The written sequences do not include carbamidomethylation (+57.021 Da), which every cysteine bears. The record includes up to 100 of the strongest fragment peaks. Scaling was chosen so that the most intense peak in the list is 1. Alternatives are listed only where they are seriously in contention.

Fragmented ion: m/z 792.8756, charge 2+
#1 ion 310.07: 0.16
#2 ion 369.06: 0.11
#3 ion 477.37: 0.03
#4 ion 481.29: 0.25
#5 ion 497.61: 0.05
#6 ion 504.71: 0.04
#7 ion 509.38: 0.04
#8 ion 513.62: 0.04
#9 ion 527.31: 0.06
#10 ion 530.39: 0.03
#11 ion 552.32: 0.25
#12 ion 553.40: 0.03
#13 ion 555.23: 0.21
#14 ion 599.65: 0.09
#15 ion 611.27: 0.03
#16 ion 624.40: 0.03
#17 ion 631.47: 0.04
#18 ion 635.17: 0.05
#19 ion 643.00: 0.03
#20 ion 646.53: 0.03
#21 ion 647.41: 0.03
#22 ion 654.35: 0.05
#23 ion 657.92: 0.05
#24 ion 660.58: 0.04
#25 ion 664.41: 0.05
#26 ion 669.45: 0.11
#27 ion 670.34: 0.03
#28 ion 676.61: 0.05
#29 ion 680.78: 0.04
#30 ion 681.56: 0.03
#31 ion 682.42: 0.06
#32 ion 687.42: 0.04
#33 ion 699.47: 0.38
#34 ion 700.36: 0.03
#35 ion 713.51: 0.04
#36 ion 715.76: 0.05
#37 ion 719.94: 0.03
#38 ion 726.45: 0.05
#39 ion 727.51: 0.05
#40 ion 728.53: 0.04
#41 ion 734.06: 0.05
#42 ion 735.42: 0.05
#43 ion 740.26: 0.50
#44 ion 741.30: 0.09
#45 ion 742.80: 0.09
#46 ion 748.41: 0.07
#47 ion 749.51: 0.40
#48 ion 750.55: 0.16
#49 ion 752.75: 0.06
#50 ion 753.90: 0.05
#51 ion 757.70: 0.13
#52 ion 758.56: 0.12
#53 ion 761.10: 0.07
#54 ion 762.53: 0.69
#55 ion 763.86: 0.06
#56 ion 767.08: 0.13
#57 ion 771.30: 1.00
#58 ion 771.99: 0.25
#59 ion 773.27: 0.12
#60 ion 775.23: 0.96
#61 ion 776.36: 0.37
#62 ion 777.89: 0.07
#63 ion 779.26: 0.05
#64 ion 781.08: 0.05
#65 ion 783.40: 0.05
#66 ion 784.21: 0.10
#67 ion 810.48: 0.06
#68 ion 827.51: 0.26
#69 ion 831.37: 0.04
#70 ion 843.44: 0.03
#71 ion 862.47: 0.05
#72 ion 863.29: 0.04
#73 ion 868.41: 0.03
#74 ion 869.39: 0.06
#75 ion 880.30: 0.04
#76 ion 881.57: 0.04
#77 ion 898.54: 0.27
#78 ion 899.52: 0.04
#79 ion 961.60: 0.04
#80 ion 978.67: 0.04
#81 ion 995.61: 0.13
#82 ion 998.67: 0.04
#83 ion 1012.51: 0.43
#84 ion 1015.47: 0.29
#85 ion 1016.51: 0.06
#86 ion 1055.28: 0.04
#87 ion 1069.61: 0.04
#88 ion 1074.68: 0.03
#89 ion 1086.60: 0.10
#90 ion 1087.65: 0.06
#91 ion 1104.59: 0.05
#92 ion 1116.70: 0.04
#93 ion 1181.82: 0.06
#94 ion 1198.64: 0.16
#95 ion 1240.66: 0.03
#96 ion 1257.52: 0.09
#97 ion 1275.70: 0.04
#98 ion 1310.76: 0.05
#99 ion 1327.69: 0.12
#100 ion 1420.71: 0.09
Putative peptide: EQEWNAQFAK(carb)YK
Estimated confidence: 90%
Mods: carbamylation on K10; Monoisotopic mass: 1583.7369 Da; Precursor error: -0.1 ppm; Intensity explained: 39%; Bonds covered: 9 of 11; Protein: Transketolase (tkt, P45694); Taxon: Bacillus subtilis; Neutral mass: 1583.737 Da; Order not fixed by the main ion series: E1-Q2, Y11-K12
Peak annotations:
y(2)	310.07
b(3)-H2O	369.06
y(3)	481.29
y(4)	552.32
y(4) 13C	553.40
b(4)-H2O	555.23
b(5)-H2O	669.45
y(5)-NH3	682.42
b(5)	687.42
y(5)	699.47
y(5) 13C	700.36
b(6)-H2O	740.26
p-H2O++	784.21
y(6)-NH3	810.48
y(6)	827.51
b(7)-H2O	868.41
b(7)-NH3	869.39
y(7)-NH3	881.57
y(7)	898.54
y(7) 13C	899.52
y(8)-NH3	995.61
y(8)	1012.51
b(8)-H2O	1015.47
b(9)-H2O	1086.60
b(9)-H2O 13C	1087.65
b(9)	1104.59
y(9)	1198.64
b(10)-H2O	1257.52
b(10)	1275.70
y(10)	1327.69
b(11)-H2O	1420.71

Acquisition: Species sampled: Bacillus subtilis subsp. subtilis str. 168. Sample conditions: strain: 168 trp+; material: cells; extract: Lys-C digest; method: LTQ Orbitrap Elite, CID. Fragmented by CID. Low-resolution MS/MS; allow 0.5 m/z on fragment masses.